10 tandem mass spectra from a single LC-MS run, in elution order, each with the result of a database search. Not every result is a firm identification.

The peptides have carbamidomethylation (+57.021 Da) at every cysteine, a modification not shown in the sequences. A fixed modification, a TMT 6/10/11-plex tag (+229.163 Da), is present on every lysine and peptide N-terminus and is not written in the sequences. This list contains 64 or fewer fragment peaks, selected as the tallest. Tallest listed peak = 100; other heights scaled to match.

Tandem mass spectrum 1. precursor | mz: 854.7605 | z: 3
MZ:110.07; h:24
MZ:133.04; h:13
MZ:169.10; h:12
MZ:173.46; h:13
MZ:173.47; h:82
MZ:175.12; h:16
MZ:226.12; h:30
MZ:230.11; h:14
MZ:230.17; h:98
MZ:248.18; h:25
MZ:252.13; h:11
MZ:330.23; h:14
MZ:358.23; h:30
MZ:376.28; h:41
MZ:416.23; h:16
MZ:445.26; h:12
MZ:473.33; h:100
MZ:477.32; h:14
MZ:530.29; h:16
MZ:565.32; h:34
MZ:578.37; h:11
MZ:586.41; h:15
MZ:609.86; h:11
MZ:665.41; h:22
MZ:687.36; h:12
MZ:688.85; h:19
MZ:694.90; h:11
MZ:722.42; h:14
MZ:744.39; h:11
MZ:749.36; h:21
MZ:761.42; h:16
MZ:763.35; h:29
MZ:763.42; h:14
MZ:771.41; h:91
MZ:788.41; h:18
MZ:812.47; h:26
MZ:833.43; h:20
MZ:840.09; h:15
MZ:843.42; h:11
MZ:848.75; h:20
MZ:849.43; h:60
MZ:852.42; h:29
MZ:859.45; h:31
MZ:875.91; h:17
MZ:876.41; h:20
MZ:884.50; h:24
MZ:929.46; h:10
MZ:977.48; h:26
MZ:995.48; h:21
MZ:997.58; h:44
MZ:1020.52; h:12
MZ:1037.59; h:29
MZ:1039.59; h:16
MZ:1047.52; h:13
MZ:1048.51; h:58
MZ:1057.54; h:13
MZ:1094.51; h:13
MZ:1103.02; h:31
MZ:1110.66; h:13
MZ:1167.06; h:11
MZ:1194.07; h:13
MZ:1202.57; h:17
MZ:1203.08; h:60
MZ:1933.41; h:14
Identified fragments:
376.28: y1 +K
477.32: y2 +T
578.37: y3 +T
665.41: y4 +S
812.47: y5 +F
1037.59: y7 +PQ
688.85: y10++ +STE[+21.9819]
852.42: y13++ +PTE
995.48: y16++ +NTA
1103.02: y18++ +SQ
358.23: b1 +Q
445.26: b2 +S
687.36: b4 +QN
788.41: b5 +T
859.45: b6 +A
1057.54: b8 +PT
843.42: y13-H2O++
929.46: y15-H2O++
1094.51: y18-NH3++
330.23: a1
848.75: p-H2O+++
230.17: intact tag
Best candidate: QSQNTAPTESTEPQFSTTK, carrying a sodium ion in place of a proton (+21.982 Da) at an undetermined site, 90%

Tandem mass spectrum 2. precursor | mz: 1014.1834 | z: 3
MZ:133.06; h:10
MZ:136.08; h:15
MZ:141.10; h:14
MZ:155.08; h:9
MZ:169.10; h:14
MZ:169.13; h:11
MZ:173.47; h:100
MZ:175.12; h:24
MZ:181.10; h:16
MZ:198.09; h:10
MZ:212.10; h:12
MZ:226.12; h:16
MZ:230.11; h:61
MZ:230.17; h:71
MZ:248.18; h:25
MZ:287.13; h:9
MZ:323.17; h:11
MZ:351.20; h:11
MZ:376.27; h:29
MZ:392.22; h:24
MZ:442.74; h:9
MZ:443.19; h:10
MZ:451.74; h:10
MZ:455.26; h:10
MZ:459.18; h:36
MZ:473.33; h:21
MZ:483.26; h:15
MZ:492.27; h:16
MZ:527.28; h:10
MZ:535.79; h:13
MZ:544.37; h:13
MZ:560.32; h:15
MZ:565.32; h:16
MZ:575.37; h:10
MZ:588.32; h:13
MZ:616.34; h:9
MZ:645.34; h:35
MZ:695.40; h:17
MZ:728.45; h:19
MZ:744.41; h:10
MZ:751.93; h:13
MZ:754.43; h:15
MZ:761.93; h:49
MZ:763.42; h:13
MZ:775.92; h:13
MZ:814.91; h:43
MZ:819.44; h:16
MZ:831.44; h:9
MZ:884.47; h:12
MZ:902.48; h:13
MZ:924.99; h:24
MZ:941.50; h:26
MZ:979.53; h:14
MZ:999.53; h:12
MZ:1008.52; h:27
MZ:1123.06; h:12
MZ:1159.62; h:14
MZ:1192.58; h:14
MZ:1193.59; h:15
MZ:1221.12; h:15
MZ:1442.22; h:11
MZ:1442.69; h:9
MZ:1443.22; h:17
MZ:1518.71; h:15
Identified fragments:
376.27: y1 +K
979.53: y8
761.93: y11++ +GEK
819.44: y12++ +N[+0.9840]
924.99: y14++ +PN
1192.58: b10
1518.71: b13 +PNN[+0.9840]
1008.52: p-NH3+++
230.17: intact tag
1193.59: b10 M+1
Best candidate: LSGGSSSWSNPNN[+0.9840]GEKGPSSTSSK, 45%

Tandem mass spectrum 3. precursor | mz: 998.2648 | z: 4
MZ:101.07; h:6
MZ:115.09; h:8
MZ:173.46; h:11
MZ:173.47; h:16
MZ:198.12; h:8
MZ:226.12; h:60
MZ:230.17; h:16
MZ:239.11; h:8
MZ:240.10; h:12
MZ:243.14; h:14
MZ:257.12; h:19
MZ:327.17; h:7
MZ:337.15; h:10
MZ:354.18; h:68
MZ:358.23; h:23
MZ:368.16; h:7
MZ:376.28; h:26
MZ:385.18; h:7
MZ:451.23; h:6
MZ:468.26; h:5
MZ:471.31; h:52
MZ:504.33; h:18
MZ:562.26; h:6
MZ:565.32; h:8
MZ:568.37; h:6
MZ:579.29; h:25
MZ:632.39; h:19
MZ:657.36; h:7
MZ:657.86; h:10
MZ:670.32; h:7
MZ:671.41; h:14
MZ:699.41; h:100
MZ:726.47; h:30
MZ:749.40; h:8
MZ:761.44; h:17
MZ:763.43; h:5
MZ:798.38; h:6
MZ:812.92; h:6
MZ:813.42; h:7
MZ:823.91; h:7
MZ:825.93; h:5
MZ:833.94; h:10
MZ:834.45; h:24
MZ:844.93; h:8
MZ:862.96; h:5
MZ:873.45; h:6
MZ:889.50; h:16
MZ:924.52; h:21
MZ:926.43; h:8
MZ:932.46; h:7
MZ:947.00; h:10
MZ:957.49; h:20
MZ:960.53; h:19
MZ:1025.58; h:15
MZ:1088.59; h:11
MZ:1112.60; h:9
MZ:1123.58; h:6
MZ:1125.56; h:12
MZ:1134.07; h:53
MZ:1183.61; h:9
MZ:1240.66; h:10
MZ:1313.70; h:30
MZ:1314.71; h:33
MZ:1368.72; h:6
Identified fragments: nothing assigned
Best candidate: no confident match

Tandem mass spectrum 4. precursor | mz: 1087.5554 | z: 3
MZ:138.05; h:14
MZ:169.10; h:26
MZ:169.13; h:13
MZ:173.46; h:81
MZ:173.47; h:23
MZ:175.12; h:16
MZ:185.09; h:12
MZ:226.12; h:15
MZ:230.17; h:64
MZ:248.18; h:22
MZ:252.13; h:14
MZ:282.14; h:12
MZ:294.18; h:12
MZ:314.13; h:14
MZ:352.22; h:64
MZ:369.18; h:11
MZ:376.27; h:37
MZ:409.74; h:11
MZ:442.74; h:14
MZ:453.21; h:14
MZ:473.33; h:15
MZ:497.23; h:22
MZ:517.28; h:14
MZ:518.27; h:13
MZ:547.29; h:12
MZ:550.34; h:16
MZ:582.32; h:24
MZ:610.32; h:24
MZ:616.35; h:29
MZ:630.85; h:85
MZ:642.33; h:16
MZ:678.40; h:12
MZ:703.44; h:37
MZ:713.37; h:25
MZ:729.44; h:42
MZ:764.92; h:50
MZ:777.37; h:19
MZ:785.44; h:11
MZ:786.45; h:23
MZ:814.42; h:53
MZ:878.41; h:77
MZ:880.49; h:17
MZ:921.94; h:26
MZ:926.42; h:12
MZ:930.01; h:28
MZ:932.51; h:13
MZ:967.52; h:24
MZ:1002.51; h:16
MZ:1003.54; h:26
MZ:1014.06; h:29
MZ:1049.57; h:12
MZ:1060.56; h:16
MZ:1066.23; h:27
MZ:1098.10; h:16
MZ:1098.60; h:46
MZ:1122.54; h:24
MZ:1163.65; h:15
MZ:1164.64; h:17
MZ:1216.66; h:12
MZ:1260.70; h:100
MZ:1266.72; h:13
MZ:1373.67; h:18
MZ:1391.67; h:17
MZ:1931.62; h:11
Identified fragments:
175.12: y1 +R
703.44: y4 +GNK
352.22: y4++
409.74: y5++ +N[+0.9840]
932.51: y7 +GG
1003.54: y8 +A
1216.66: y10 +NV
764.92: y14++
777.37: b5
878.41: b6 +T
642.33: b4-CH4SO
713.37: b5-CH4SO
814.42: b6-CH4SO
1066.23: p-CH4SO+++
230.17: intact tag
Best candidate: M[+15.9949]AEEATPGSQTLVGN[+0.9840]GGVVNVAGGN[+0.9840]GNKR, 80%

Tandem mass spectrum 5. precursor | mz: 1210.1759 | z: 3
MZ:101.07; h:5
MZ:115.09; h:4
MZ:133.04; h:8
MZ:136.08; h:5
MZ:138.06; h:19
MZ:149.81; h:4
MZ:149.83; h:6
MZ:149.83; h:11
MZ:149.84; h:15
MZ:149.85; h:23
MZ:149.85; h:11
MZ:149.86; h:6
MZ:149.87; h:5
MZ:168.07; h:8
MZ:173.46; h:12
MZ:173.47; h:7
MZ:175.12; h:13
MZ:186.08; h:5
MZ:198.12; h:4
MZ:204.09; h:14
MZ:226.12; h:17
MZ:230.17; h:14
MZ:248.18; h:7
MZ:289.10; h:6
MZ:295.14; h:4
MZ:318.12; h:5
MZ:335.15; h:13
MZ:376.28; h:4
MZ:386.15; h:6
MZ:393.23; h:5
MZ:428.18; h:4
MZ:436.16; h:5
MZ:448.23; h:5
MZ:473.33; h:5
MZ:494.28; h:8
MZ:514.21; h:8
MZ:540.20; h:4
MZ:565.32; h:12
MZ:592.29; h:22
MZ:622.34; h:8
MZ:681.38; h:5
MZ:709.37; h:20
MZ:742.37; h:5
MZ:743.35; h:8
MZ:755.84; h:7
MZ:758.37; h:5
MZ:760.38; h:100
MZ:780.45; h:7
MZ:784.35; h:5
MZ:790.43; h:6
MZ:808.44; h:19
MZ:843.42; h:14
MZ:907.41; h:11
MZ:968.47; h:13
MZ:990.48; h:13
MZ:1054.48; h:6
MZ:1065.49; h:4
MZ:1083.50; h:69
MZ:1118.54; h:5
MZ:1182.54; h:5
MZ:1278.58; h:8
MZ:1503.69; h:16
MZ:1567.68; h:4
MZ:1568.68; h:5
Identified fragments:
175.12: y1 +R
335.15: y2 +C
448.23: y3 +I
592.29: y5 +GS
760.38: y7 +PA
907.41: y8 +M[+15.9949]
1054.48: y9 +F
1182.54: y10 +Q
1567.68: y13 +PQC
784.35: y13++
393.23: b1 +Y
494.28: b2 +T
565.32: b3 +A
622.34: b4 +G
709.37: b5 +S
808.44: b6 +V
968.47: b7 +C
1083.50: b8 +D
318.12: y2-NH3
742.37: y7-H2O
743.35: y7-NH3
843.42: y8-CH4SO
990.48: y9-CH4SO
1118.54: y10-CH4SO
1503.69: y13-CH4SO
790.43: b6-H2O
1065.49: b8-H2O
681.38: a5
780.45: a6
198.12: PQ-CO internal
226.12: PQ internal
289.10: QC internal
386.15: PQC internal
428.18: PSNE internal
436.16: CQF internal
514.21: PQCQ internal
101.07: imm. Q
133.04: imm. C(cam)
136.08: imm. Y
230.17: intact tag
1568.68: y13 M+1
Best candidate: YTAGSVCDPSNEECCTPQCQFM[+15.9949]PAGSICR isolated at M+1, 98%
Mods: oxidation on M22
Monoisotopic mass: 3626.4866 Da
Matched intensity: 73%

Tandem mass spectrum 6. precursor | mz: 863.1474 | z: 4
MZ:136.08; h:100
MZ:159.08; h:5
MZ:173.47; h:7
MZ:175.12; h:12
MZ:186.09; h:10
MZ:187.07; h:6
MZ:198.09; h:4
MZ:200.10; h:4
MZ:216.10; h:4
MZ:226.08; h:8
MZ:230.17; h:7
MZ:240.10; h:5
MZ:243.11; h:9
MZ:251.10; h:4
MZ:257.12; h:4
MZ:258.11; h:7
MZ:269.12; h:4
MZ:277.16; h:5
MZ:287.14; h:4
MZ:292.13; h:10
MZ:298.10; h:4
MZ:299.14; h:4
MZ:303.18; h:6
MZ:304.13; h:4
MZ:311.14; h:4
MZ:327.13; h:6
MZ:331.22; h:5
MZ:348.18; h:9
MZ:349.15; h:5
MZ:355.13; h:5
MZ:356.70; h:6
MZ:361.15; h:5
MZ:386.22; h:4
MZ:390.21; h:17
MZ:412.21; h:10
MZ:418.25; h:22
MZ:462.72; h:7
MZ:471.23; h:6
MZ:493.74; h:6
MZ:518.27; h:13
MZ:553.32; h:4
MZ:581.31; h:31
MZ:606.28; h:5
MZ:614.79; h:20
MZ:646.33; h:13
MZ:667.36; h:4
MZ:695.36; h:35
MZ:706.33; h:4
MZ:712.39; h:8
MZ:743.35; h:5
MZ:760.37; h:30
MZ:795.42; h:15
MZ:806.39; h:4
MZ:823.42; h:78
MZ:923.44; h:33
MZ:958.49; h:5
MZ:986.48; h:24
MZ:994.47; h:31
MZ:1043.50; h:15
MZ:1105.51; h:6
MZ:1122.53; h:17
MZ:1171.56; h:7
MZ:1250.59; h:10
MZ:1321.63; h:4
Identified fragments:
175.12: y1 +R
303.18: y2 +Q
390.21: y3 +S
518.27: y4 +Q
646.33: y5 +Q
760.37: y6 +N
923.44: y7 +Y
994.47: y8 +A
1122.53: y9 +Q
1250.59: y10 +Q
1321.63: y11 +A
331.22: b1 +T
418.25: b2 +S
581.31: b3 +Y
695.36: b4 +N
823.42: b5 +Q
986.48: b6 +Y
1043.50: b7 +G
1171.56: b8 +Q
743.35: y6-NH3
1105.51: y9-NH3
806.39: b5-NH3
553.32: a3
667.36: a4
795.42: a5
958.49: a6
159.08: AS internal
186.09: GQ internal
187.07: GE internal
198.09: QS-H2O internal
200.10: AQ internal
216.10: QS internal
240.10: GEA-H2O internal
243.11: NQ internal
251.10: SY internal
257.12: QQ internal
258.11: GEA internal
269.12: QSA-H2O internal
287.14: QSA internal
292.13: QY internal
349.15: QYG internal
136.08: imm. Y
230.17: intact tag
Best candidate: TSYNQYGQGEAASYYQSAQQAYNQQSQR isolated at M+1, 95%
Mods: only the fixed ones
Monoisotopic mass: 3447.5555 Da
Matched intensity: 82%

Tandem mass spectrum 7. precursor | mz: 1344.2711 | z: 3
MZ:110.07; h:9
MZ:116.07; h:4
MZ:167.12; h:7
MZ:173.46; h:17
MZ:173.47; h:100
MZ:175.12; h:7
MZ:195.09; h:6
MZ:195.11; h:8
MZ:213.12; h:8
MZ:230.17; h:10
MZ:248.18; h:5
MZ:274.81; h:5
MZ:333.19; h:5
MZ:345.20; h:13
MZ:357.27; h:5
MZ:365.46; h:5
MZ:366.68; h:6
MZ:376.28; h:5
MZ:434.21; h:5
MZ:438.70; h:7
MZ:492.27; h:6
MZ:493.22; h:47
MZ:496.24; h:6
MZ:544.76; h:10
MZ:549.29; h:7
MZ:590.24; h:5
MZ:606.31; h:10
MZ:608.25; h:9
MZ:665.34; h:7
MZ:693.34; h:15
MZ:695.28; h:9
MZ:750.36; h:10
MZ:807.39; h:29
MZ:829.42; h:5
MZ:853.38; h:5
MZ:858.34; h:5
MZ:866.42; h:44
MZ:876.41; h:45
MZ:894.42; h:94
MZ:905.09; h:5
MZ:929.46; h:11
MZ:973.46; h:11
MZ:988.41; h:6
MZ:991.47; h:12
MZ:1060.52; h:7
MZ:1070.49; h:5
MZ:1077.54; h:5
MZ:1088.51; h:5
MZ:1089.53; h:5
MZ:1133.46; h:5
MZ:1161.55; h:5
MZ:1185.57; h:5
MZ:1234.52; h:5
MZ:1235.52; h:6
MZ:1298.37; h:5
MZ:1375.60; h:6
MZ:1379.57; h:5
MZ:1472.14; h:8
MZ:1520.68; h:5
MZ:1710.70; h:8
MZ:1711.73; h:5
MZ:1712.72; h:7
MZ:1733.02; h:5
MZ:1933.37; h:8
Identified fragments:
175.12: y1 +R
333.19: y3 +TG
493.22: y4 +C
608.25: y5 +N[+0.9840]
695.28: y6 +S
858.34: y7 +Y
1133.46: y9 +FQ
1234.52: y10 +T
1710.70: y14
988.41: y17++ +HGA
345.20: b1 +D
492.27: b2 +F
549.29: b3 +G
606.31: b4 +G
693.34: b5 +S
750.36: b6 +G
807.39: b7 +G
894.42: b8 +S
991.47: b9 +P
1088.51: b10 +P
1185.57: b11 +P
590.24: y5-H2O
1379.57: y11-H2O
876.41: b8-H2O
973.46: b9-H2O
1070.49: b10-H2O
665.34: a5
866.42: a8
1060.52: a10
167.12: PP-CO internal
195.09: GH internal
195.11: PP internal
110.07: imm. H
230.17: intact tag
1089.53: b10 M+1
1235.52: y10 M+1
Best candidate: DFGGSGGSPPPPPSGAQQFGHGAPSEYTFQYSN[+0.9840]CTGR isolated at M+1, 65%; DFGGSGGSPPPPPSGAQQ[+0.9840]FGHGAPSEYTFQYSN[+0.9840]CTGR, 10%; DFGGSGGSPPPPPSGAQ[+0.9840]QFGHGAPSEYTFQYSN[+0.9840]CTGR, 10%

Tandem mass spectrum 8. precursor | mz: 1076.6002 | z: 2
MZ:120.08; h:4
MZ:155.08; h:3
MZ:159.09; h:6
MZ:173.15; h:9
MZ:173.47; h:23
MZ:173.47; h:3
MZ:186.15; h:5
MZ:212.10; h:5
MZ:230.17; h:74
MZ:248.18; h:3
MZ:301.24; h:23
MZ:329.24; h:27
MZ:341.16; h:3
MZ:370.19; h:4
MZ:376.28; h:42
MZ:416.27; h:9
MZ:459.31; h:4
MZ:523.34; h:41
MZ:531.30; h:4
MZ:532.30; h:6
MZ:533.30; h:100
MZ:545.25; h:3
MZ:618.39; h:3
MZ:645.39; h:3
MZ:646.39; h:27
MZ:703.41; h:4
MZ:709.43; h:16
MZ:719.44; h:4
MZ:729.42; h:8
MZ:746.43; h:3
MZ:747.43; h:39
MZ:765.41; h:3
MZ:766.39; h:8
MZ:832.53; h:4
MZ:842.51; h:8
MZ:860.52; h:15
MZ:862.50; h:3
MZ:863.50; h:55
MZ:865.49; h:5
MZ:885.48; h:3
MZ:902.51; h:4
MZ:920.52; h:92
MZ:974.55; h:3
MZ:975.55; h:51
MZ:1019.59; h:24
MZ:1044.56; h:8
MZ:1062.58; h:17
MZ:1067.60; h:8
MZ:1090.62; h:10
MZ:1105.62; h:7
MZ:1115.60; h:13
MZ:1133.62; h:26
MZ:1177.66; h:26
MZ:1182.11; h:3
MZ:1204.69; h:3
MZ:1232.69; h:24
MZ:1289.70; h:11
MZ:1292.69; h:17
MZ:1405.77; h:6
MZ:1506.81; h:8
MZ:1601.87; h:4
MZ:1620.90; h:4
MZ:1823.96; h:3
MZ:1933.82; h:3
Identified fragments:
376.28: y1 +K
523.34: y2 +F
709.43: y3 +W
863.50: y5 +PG
920.52: y6 +G
1019.59: y7 +V
1090.62: y8 +A
1177.66: y9 +S
1292.69: y10 +D
1405.77: y11 +I
1506.81: y12 +T
329.24: b1 +V
416.27: b2 +S
531.30: b3 +N[+0.9840]
301.24: a1
155.08: GP internal
212.10: GPG internal
341.16: PGW internal
120.08: imm. F
159.09: imm. W
230.17: intact tag
532.30: b3 M+1
533.30: b3 M+2
Best candidate: VSN[+0.9840]ITIDSAVGPGWFK isolated at M+2, 90%
Mods: deamidation on N3
Monoisotopic mass: 2149.1825 Da
Matched intensity: 61%

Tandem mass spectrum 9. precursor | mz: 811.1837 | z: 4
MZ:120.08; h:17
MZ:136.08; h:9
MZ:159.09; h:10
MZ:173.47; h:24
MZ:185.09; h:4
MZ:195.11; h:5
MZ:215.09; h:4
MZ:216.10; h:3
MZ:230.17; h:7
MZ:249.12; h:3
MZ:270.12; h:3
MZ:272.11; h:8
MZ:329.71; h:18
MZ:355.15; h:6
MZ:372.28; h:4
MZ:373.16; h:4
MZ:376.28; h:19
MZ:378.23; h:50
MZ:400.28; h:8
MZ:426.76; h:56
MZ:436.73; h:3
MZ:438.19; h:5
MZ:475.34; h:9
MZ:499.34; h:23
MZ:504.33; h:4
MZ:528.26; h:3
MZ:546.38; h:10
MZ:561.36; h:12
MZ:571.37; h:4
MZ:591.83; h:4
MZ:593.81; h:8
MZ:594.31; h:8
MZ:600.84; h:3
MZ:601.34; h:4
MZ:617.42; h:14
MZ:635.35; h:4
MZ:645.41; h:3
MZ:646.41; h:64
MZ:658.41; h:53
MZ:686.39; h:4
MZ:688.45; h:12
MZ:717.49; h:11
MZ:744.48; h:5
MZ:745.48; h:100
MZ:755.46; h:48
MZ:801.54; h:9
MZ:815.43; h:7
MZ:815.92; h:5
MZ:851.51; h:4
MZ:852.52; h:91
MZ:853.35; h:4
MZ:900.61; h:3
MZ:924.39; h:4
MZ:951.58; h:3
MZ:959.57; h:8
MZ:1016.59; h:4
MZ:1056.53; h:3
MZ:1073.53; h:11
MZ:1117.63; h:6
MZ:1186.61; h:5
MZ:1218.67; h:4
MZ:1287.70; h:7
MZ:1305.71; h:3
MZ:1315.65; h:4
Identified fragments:
376.28: y1 +K
504.33: y2 +Q
561.36: y3 +G
658.41: y4 +P
329.71: y4++
755.46: y5 +P
378.23: y5++
852.52: y6 +P
426.76: y6++
951.58: y7 +V
400.28: b2 +GI
499.34: b3 +V
646.41: b4 +F
745.48: b5 +V
372.28: a2
717.49: a5
195.11: PP internal
249.12: TF internal
120.08: imm. F
136.08: imm. Y
159.09: imm. W
230.17: intact tag
Best candidate: GIVFVPN[+0.9840]GTTSYEATSWTFVPPPGQK isolated at M+2, 80%; GIVFVPNGTTSYEATSWTFVPPPGQK isolated at M+3, 10%
The extra dalton could be deamidation or an isotope peak.

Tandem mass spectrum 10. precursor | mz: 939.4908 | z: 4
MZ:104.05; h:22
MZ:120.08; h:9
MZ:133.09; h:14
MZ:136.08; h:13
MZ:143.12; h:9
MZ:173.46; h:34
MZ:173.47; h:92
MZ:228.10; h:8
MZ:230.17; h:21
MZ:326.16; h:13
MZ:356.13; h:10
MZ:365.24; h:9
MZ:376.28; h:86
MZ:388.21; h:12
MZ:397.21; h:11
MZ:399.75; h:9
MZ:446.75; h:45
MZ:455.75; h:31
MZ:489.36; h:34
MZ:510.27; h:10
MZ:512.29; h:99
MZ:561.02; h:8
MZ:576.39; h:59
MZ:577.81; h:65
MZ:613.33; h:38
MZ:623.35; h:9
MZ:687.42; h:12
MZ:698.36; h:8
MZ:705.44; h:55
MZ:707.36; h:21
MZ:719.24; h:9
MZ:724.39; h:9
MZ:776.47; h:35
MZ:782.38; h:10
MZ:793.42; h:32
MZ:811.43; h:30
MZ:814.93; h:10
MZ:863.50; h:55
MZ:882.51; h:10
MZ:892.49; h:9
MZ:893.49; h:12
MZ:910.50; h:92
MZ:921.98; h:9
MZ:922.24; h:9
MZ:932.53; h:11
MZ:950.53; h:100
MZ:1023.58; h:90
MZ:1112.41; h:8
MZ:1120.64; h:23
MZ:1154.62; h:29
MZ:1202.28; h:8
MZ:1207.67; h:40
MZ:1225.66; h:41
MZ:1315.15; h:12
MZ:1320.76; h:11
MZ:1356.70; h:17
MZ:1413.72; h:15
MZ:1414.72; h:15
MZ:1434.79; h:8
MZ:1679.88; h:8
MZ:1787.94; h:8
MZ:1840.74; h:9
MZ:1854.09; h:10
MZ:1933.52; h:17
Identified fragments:
376.28: y1 +K
489.36: y2 +L
576.39: y3 +S
705.44: y4 +E
776.47: y5 +A
863.50: y6 +S
950.53: y7 +S
1120.64: y9 +GI
1207.67: y10 +S
1320.76: y11 +L
1434.79: y12 +N
1679.88: y15 +SSA
687.42: y4-H2O
932.53: y7-H2O
1414.72: y26-NH3++
365.24: a1
104.05: imm. M
120.08: imm. F
136.08: imm. Y
230.17: intact tag
Best candidate: YN[+0.9840]LTSVLMAMGITDVFSSSANLSGISSAESLK isolated at M+2, 50%; YNLTSVLMAMGITDVFSSSANLSGISSAESLK isolated at M+3, 20%; YNLTSVLMAMGITDVFSSSAN[+0.9840]LSGISSAESLK isolated at M+2, 15%
The extra dalton could be deamidation or an isotope peak.

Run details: The analysed material came from Thermochaetoides thermophila. Experimental condition: strain: CGMCC 3.17990; material: mycelium; medium: CCM medium; time: 3 days growth; temperature: 30, 50 and 55 °C mixed in one TMT set; fraction: 4. The sample was digested using trypsin. Note that the data were acquired on Q Exactive Plus with HCD fragmentation.